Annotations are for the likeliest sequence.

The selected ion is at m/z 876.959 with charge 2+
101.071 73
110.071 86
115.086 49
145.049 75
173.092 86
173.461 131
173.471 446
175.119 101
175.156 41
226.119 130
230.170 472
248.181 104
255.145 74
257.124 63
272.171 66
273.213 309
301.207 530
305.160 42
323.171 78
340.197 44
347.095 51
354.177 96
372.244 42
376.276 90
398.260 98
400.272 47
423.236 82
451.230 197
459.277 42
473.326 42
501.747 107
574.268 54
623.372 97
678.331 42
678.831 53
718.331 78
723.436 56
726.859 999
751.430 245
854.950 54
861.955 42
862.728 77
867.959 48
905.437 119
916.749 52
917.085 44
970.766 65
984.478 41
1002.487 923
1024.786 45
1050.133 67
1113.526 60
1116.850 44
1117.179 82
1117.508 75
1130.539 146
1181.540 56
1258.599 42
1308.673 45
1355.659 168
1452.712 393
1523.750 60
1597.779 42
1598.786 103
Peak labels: 101.071 = Q immonium, 175.119 = y1, 226.119 = int. PQ, 230.170 = intact tag, 255.145 = y2-NH3, 257.124 = int. QQ, 272.171 = y2, 273.213 = a1, 301.207 = b1, 323.171 = int. PPQ, 354.177 = int. PQQ, 398.260 = b2, 451.230 = int. PPQQ, 501.747 = y10(2+), 623.372 = b4, 678.331 = y13(2+), 678.831 = y13(2+) 13C, 723.436 = a5, 726.859 = y14(2+), 751.430 = b5, 867.959 = prec-H2O(2+), 905.437 = y9, 984.478 = y10-H2O, 1002.487 = y10, 1113.526 = y11-NH3, 1130.539 = y11, 1258.599 = y12, 1355.659 = y13, 1452.712 = y14
Possible sequences: {"[TMT6plex]-APPQQPPSSSSSTPR": "very high"}
Chemical formula: C71[13C]4H122N21[15N]O26 | Theoretical neutral mass: 1751.9005 Da | Cleavages seen: 8 of 14 | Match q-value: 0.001

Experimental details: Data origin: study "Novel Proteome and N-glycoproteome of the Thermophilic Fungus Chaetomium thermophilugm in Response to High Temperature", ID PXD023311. The sample under study is from Thermochaetoides thermophila. Conditions of this sample: strain: CGMCC 3.17990; material: mycelium; medium: CCM medium; time: 3 days growth; temperature: 30, 50 and 55 °C mixed in one TMT set; fraction: 4. Digestion enzyme: trypsin. The instrument in this experiment was Q Exactive Plus; ions were fragmented by HCD.